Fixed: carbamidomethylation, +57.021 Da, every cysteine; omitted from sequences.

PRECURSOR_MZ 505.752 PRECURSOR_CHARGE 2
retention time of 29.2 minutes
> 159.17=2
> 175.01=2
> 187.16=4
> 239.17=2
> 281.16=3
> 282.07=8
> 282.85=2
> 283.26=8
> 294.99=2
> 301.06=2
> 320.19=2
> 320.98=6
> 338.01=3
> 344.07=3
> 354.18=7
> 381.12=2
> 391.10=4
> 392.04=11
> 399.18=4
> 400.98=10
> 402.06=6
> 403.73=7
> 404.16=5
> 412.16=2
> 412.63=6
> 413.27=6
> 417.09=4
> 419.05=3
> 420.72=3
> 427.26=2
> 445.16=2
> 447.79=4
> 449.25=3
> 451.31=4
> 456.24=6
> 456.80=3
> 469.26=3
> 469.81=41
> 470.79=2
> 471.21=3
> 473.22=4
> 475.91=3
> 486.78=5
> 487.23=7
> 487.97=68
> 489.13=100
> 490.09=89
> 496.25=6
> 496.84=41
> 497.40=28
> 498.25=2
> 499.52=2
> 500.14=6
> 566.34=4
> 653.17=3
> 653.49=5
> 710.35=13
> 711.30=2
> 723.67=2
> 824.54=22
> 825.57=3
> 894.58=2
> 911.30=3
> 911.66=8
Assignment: VSNGSDLYR
Posterior probability: 99%
Lower-ranked matches: nothing close
Formula: C42H67N13O16
Share of listed intensity explained: 19%
Cleavages seen: 6 of 8
Measured neutral mass: 1009.489 Da
Stretches of unproven order: L7-R9
Peak identities:
> 159.17=2 = a2
> 175.01=2 = ?
> 187.16=4 = b2
> 239.17=2 = ?
> 281.16=3 = ?
> 282.07=8 = ?
> 282.85=2 = ?
> 283.26=8 = b3-H2O
> 294.99=2 = ?
> 301.06=2 = ?
> 320.19=2 = ?
> 320.98=6 = ?
> 338.01=3 = ?
> 344.07=3 = ?
> 354.18=7 = ?
> 381.12=2 = ?
> 391.10=4 = ?
> 392.04=11 = ?
> 399.18=4 = ?
> 400.98=10 = ?
> 402.06=6 = ?
> 403.73=7 = ?
> 404.16=5 = ?
> 412.16=2 = ?
> 412.63=6 = ?
> 413.27=6 = ?
> 417.09=4 = ?
> 419.05=3 = ?
> 420.72=3 = ?
> 427.26=2 = b5-H2O
> 445.16=2 = ?
> 447.79=4 = ?
> 449.25=3 = ?
> 451.31=4 = y3
> 456.24=6 = ?
> 456.80=3 = ?
> 469.26=3 = ?
> 469.81=41 = ?
> 470.79=2 = ?
> 471.21=3 = ?
> 473.22=4 = ?
> 475.91=3 = ?
> 486.78=5 = ?
> 487.23=7 = ?
> 487.97=68 = ?
> 489.13=100 = ?
> 490.09=89 = ?
> 496.25=6 = ?
> 496.84=41 = parent-H2O 2+
> 497.40=28 = ?
> 498.25=2 = ?
> 499.52=2 = ?
> 500.14=6 = ?
> 566.34=4 = y4
> 653.17=3 = ?
> 653.49=5 = y5
> 710.35=13 = y6
> 711.30=2 = y6 isotope
> 723.67=2 = ?
> 824.54=22 = y7
> 825.57=3 = y7 isotope
> 894.58=2 = y8-NH3
> 911.30=3 = ?
> 911.66=8 = y8

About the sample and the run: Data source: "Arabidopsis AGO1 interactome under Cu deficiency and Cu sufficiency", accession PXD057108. The sample originates from Arabidopsis thaliana. The sample: strain: Col-0; material: seedlings; time: 12 days growth; extract: Strep-Tactin affinity purification of TST-AGO1 complexes. Proteins were cut into peptides with trypsin. MS2 spectra: CID, acquired on Orbitrap Fusion. Low-resolution MS/MS; allow 0.5 m/z on fragment masses.